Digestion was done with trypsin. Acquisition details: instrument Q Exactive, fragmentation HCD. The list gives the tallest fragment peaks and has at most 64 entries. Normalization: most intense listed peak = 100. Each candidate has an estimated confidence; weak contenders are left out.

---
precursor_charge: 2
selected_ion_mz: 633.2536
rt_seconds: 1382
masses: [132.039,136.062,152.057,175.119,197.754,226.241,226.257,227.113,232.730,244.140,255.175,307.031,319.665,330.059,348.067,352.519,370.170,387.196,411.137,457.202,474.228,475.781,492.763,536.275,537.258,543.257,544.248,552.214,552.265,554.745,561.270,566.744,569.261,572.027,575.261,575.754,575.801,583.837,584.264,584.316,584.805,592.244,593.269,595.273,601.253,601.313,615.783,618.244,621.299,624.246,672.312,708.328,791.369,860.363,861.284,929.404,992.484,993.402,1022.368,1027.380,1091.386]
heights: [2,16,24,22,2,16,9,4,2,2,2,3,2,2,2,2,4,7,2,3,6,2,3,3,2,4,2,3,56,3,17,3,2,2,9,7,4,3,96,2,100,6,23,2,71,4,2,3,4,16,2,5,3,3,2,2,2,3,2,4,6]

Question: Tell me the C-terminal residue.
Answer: Arginine, R.

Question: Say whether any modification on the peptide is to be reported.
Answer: Yes, the peptide carries phosphorylation on S3 and oxidation on M4.

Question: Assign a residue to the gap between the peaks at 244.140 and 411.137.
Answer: gap=166.997; residue=serine (S) with phosphorylation; residue mass=166.998

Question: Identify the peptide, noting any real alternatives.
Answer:
  SRS[+79.9663]M[+15.9949]SFSPDR - very high, 98%

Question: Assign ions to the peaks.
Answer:
ion	m/z
y1	175.12
b2-NH3	227.11
b2	244.14
y3-NH3	370.17
y3	387.20
b3	411.14
y4-NH3	457.20
y4	474.23
precursor-H3PO4++	584.26
precursor-CH4SO++	601.25
y5	621.30
precursor-H2O++	624.25
y6	708.33
y7-CH4SO	791.37
b7-H2O	861.28
b9-H3PO4	993.40
y8	1022.37
b9-CH4SO	1027.38
b9	1091.39

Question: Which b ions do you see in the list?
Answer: b2, b3 and b9.

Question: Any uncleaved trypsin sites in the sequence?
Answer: Cleavage did not occur after R2; the total is 1.

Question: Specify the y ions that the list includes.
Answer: y1, y3, y4, y5, y6 and y8.

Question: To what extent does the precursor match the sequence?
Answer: m/z (calc) = 633.2527; error = +1.5 ppm.